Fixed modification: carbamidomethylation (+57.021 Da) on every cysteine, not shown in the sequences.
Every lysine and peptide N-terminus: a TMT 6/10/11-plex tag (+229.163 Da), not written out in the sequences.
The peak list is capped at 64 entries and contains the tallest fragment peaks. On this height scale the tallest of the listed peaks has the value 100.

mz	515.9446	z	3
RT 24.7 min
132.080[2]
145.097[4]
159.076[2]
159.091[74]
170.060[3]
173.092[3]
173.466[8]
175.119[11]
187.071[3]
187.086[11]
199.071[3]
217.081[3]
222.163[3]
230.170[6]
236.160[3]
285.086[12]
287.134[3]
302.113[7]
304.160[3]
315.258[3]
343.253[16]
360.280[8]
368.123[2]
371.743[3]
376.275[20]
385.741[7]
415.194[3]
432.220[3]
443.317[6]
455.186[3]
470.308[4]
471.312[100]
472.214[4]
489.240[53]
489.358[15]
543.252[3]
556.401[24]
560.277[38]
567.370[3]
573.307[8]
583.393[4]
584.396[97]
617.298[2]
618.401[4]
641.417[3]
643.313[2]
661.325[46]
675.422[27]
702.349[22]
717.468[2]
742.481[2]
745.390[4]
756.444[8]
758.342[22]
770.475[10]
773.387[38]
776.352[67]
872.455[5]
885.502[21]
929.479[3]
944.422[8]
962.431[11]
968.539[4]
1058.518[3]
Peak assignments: 145.10 = internal-TA-28, 159.09 = Imm-W, 173.09 = internal-TA, 175.12 = y(1), 199.07 = internal-DT-18, 217.08 = internal-DT, 230.17 = intact tag, 287.13 = y(2)-17, 302.11 = internal-WD, 304.16 = y(2), 315.26 = a(1), 343.25 = b(1), 415.19 = y(3)-17, 432.22 = y(3), 443.32 = a(2), 471.31 = b(2), 472.21 = y(4)-17, 489.24 = y(4), 543.25 = y(5)-17, 556.40 = a(3), 560.28 = y(5), 567.37 = b(3)-17, 584.40 = b(3), 643.31 = y(6)-18, 661.33 = y(6), 742.48 = a(4), 758.34 = y(7)-18, 770.48 = b(4), 776.35 = y(7), 885.50 = b(5), 944.42 = y(8)-18, 962.43 = y(8), 968.54 = b(6)-18
Proposed peptides:
- LQIWDTAGQER (fairly high, 85%)
- LQLWDTAGQER (very low, 10%)
Mass alone cannot separate the I and L versions.
Chemical formula: C65[13C]4H109N18[15N]O21
Mass error: -2.0 ppm
Order not shown by the fragments: none

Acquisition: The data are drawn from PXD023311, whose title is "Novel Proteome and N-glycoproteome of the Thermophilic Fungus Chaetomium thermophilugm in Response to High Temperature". The biological material was derived from Thermochaetoides thermophila. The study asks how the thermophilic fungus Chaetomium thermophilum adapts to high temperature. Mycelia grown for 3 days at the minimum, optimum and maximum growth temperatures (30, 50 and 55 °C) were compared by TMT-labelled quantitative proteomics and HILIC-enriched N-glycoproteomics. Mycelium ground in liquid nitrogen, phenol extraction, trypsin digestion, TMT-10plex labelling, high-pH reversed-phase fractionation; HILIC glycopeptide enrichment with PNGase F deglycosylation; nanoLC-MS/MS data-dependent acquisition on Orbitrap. The sample: strain: CGMCC 3.17990; material: mycelium; medium: CCM medium; time: 3 days growth; temperature: 30, 50 and 55 °C mixed in one TMT set; fraction: 4. Digest: trypsin. Data were collected with HCD fragmentation on Q Exactive Plus.